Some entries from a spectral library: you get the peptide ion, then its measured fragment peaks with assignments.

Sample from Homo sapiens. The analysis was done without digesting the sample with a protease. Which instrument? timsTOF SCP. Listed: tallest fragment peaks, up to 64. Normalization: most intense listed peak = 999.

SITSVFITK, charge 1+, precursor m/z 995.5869
	[248.168,77] (y2)
	[270.148,107]
	[284.164,96]
	[302.174,146] (b3)
	[334.181,91] (internal-SVF)
	[335.186,145]
	[353.183,152]
	[361.245,180] (y3)
	[371.194,519] (b4-18)
	[375.190,122]
	[389.202,440] (b4)
	[431.231,131]
	[435.230,100] (internal-TSVF)
	[436.231,184]
	[442.269,82]
	[443.271,117]
	[452.250,213]
	[453.254,318]
	[455.257,100]
	[460.277,224] (a5)
	[462.281,90]
	[470.263,999] (b5-18)
	[473.270,106]
	[474.242,72]
	[488.276,464] (b5)
	[491.281,105] (y4-17)
	[498.274,82]
	[504.251,76]
	[505.246,170]
	[508.315,438] (y4)
	[509.317,924]
	[519.261,136]
	[522.265,78]
	[530.302,87]
	[531.317,167]
	[536.279,92]
	[538.279,77]
	[549.311,152]
	[573.317,77]
	[589.318,93]
	[590.339,147]
	[592.329,72]
	[599.323,136]
	[600.324,350]
	[607.369,181] (y5)
	[608.368,554]
	[612.356,76]
	[617.325,265] (b6-18)
	[618.332,889]
	[633.339,118]
	[635.339,240] (b6)
	[636.342,619]
	[649.363,86]
	[694.412,88] (y6)
	[695.411,233]
	[713.412,78]
	[720.437,166]
	[721.431,94]
	[731.416,220]
	[749.431,209]
	[796.469,375]
	[822.473,93]
	[850.481,188]
	[978.579,120]
Posterior probability: 0.99

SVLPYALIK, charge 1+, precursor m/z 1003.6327
	[233.132,99] (internal-PY-28)
	[255.172,49]
	[261.126,129] (internal-PY)
	[278.151,18]
	[293.188,19]
	[300.195,62] (b3)
	[332.164,482] (internal-PYA)
	[349.195,23]
	[353.224,21]
	[355.271,16] (y3-18)
	[357.163,16]
	[359.186,18]
	[371.245,22]
	[373.284,119] (y3)
	[374.213,64] (internal-LPY)
	[376.186,21]
	[397.247,64] (b4)
	[398.150,22]
	[401.186,52]
	[405.253,16]
	[417.252,150]
	[419.194,38]
	[423.266,24]
	[444.325,171] (y4)
	[445.247,531] (internal-LPYA)
	[446.321,18]
	[466.314,30]
	[486.275,34]
	[500.251,146]
	[506.296,18]
	[509.356,17]
	[512.319,22]
	[514.267,104]
	[516.292,24]
	[518.260,34]
	[530.337,149]
	[532.289,97]
	[543.304,17]
	[558.328,307] (internal-PYALI)
	[561.293,19]
	[581.367,21]
	[600.345,20]
	[603.355,229] (a6)
	[607.384,57] (y5)
	[613.337,155] (b6-18)
	[617.364,20]
	[629.369,18]
	[631.348,425] (b6)
	[643.415,17]
	[671.410,31]
	[686.435,37]
	[698.424,27]
	[704.436,999] (y6)
	[706.336,17]
	[716.442,33] (a7)
	[718.441,16]
	[726.422,216] (b7-18)
	[744.434,230] (b7)
	[771.504,24]
	[799.509,25]
	[801.406,18]
	[817.523,209] (y7)
	[857.514,68] (b8)
	[1008.582,19]
Posterior probability: 0.99

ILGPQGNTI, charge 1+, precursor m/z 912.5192
	[226.121,27] (internal-PQ)
	[254.127,24]
	[282.130,32]
	[282.193,24]
	[283.144,78] (internal-GPQ)
	[322.152,27]
	[381.254,25] (b4)
	[392.170,23]
	[396.224,91] (internal-LGPQ)
	[405.209,21]
	[435.241,22]
	[436.177,25]
	[453.243,87]
	[454.206,24]
	[454.254,46]
	[455.224,25]
	[481.312,33] (a5)
	[485.287,26]
	[509.308,31] (b5)
	[510.312,53]
	[537.241,43]
	[538.248,60]
	[541.274,30]
	[548.327,29] (b6-18)
	[555.255,22]
	[556.251,46]
	[567.295,84]
	[574.266,29]
	[584.357,31]
	[611.313,37] (y6-18)
	[612.295,104] (y6-17)
	[622.231,22]
	[624.312,35]
	[629.329,257] (y6)
	[635.356,31]
	[646.310,21]
	[650.332,88]
	[651.310,36]
	[652.372,36] (a7)
	[663.346,109] (b7-17)
	[668.339,93] (y7-18)
	[669.327,158] (y7-17)
	[680.369,98] (b7)
	[686.345,999] (y7)
	[715.397,36]
	[720.383,64]
	[736.400,48]
	[747.376,38]
	[751.099,24]
	[763.415,58] (b8-18)
	[764.397,127] (b8-17)
	[781.418,286] (b8)
	[799.435,90] (y8)
	[810.226,33]
	[832.467,38]
	[840.410,25]
	[876.452,28]
	[878.500,21]
	[884.521,41]
	[893.458,26]
	[894.504,288] (prec-18)
	[895.492,60] (prec-17)
	[914.312,27]
	[916.520,27]
Posterior probability: 0.99